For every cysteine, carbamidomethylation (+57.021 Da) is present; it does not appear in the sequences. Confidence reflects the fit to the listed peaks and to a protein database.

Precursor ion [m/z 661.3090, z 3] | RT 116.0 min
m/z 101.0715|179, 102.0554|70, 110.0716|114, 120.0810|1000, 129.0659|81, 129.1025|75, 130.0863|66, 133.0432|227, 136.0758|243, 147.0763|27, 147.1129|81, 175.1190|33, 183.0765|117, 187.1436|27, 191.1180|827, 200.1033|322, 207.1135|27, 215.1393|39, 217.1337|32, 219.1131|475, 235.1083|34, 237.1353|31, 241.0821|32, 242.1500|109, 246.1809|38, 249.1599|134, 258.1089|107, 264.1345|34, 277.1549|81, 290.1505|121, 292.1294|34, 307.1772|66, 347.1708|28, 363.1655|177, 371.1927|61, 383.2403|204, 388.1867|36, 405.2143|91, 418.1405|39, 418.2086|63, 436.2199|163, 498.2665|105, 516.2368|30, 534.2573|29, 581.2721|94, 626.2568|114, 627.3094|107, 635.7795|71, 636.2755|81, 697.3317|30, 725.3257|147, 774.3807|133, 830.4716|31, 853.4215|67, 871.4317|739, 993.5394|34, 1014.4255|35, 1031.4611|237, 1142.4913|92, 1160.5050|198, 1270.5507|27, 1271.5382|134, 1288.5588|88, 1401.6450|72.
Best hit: AFAQYLQQ[Deamidated]CPFEDHVK
Reliability: high
From protein: Albumin (ALB, P02768)
Measured neutral mass: 1980.905 Da
Stretches of unproven order: A1-F2
Interpreted peaks: 101.0715 imm(Q); 102.0554 imm(E); 110.0716 imm(H); 120.0810 imm(F); 129.1025 y(1)-H2O+; 130.0863 y(1)-NH3+; 133.0432 imm(C(cam)); 136.0758 imm(Y); 147.1129 y(1)+; 191.1180 a(2)+; 200.1033 AQ internal; 219.1131 b(2)+; 237.1353 HV internal; 242.1500 LQ internal; 246.1809 y(2)+; 249.1599 YL-CO internal; 258.1089 QQ[Deamidated] internal; 264.1345 QY-CO internal; 277.1549 YL internal; 290.1505 b(3)+; 292.1294 QY internal; 347.1708 FAQ internal; 363.1655 AQY internal; 371.1927 LQQ[Deamidated] internal; 383.2403 y(3)+; 405.2143 QYL internal; 418.1405 QQ[Deamidated]C internal; 418.2086 b(4)+; 436.2199 y(7)++; 498.2665 y(4)+; 516.2368 y(8)++; 534.2573 YLQQ[Deamidated] internal; 581.2721 b(5)+; 626.2568 PFEDH internal; 627.3094 y(5)+; 635.7795 y(10)-H2O++; 636.2755 y(10)-NH3++; 725.3257 PFEDHV internal; 774.3807 y(6)+; 853.4215 y(7)-H2O+; 871.4317 y(7)+; 1031.4611 y(8)+; 1142.4913 y(9)-H2O+; 1160.5050 y(9)+; 1270.5507 y(10)-H2O+; 1271.5382 y(10)-NH3+; 1288.5588 y(10)+; 1401.6450 y(11)+

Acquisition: The sample originates from Homo sapiens. Recorded for this sample: material: stimulated saliva; extract: LysC and trypsin digest; method: nano-LC C18 reversed phase, Q Exactive HF, top12 DDA HCD. Fragmentation technique: HCD.